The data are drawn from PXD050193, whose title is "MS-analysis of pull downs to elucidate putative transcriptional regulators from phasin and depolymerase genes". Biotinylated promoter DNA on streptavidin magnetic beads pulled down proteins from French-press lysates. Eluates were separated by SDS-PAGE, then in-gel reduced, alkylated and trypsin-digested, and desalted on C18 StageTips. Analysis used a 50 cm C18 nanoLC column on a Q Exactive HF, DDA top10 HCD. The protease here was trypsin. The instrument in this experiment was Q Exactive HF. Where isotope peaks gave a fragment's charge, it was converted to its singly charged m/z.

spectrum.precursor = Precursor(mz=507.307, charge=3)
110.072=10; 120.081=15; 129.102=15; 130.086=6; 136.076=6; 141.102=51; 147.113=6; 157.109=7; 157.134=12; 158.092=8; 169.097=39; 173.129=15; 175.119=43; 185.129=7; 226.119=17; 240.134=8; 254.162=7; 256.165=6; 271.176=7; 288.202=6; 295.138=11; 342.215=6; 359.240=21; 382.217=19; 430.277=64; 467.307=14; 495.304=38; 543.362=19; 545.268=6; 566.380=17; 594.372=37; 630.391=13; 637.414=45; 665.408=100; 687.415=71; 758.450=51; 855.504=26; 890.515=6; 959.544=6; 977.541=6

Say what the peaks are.
| m/z | ion |
|---|---|
| 665.408 | b6 |
| 687.415 | y7 |
| 430.277 | y4 |
| 758.450 | y8 |
| 141.102 | int(AP-CO) |
| 637.414 | a6 |
| 175.119 | y1 |
| 169.097 | int(AP) |
| 495.304 | b4 |
| 594.372 | b5 |
| 855.504 | y9 |
| 359.240 | y3 |
| 543.362 | y5 |
| 382.217 | b3 |
| 226.119 | int(PQ) |
| 566.380 | a5 |
| 467.307 | a4 |
| 630.391 | y6 |
| 157.134 | int(LA-CO) |
| 158.092 | y1-NH3 |
| 240.134 | int(APA) |
| 254.162 | b2 |
| 271.176 | y2-NH3 |
| 185.129 | int(LA) |
| 157.109 | y1-H2O |
| 977.541 | b10 |
| 288.202 | y2 |
| 256.165 | int(LAA) |
| 959.544 | b10-H2O |
| 890.515 | b9 |
| 342.215 | y3-NH3 |

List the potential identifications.
RPQLVAPAGSLAALR (99%)

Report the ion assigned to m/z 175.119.
m/z 175.119 is y1: the last residue (R), charge 1+.

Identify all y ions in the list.
y1, y2, y3, y4, y5, y6, y7, y8 and y9.

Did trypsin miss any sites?
Zero.